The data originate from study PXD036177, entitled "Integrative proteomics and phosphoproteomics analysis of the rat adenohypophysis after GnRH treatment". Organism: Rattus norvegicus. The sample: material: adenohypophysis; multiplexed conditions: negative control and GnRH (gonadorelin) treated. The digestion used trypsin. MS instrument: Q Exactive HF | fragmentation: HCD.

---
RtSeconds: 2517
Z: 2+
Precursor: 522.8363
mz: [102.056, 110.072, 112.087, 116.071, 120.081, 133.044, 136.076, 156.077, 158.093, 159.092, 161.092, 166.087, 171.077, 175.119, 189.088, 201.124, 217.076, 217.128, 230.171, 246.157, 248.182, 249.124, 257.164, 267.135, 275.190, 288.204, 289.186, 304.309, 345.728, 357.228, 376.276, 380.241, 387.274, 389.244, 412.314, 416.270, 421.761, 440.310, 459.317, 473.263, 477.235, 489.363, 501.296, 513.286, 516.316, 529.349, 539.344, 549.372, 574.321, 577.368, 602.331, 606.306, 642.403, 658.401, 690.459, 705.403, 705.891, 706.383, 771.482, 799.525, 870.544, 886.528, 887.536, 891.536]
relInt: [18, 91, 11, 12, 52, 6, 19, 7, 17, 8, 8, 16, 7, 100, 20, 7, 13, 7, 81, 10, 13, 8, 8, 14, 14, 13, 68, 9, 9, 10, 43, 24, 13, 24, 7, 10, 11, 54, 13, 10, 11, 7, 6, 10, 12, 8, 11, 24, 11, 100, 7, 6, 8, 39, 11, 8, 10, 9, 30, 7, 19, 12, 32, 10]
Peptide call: (tmt)-SVLELVR
Estimated confidence: 98%
Molecular formula: C44[13C]4H86N11[15N]O13
Theoretical neutral mass: 1043.6542 Da
Intensity explained: 28%
Cleavages seen: 5 of 6
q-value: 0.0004
Protein match: Ribosomal protein S6 kinase (Rps6ka4, D3ZSB7)
Position in protein: 87-93
Species: Rattus norvegicus
Annotated peaks: 175.119 (y1), 387.274 (y3), 516.316 (y4), 416.270 (b2), 529.349 (b3), 658.401 (b4), 771.482 (b5), 870.544 (b6), 158.093 (y1-NH3), 257.164 (y2-NH3), 102.056 (imm E), 112.087 (imm R-NH3), 230.171 (whole tag)